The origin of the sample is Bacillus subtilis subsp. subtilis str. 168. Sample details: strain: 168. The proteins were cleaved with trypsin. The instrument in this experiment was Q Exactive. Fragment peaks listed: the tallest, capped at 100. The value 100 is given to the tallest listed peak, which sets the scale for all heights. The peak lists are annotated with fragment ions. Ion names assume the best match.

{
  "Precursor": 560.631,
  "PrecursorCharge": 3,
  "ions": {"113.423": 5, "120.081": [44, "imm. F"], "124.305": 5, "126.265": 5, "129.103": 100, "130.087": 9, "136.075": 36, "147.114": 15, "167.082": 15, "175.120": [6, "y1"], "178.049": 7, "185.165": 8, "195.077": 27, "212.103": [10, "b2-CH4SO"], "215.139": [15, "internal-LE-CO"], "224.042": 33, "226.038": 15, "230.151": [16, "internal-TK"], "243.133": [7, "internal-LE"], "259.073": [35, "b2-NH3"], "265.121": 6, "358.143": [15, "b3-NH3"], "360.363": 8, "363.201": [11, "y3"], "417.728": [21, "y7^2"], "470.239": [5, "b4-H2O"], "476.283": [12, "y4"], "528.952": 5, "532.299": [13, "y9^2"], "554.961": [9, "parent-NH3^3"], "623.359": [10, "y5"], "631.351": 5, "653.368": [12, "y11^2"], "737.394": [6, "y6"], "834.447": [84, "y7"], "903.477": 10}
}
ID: QM(ox)VLETKPNFLSTR (prob. 99%)
Modifications: oxidation on M2; Molecular formula: C73H122N20O23S; Matched intensity: 51%; Protein match: Transcription termination factor Rho (rho, Q03222); Organism: Bacillus subtilis; Stretches of unproven order: Q1-V3, L4-E5, T6-K7, S12-T13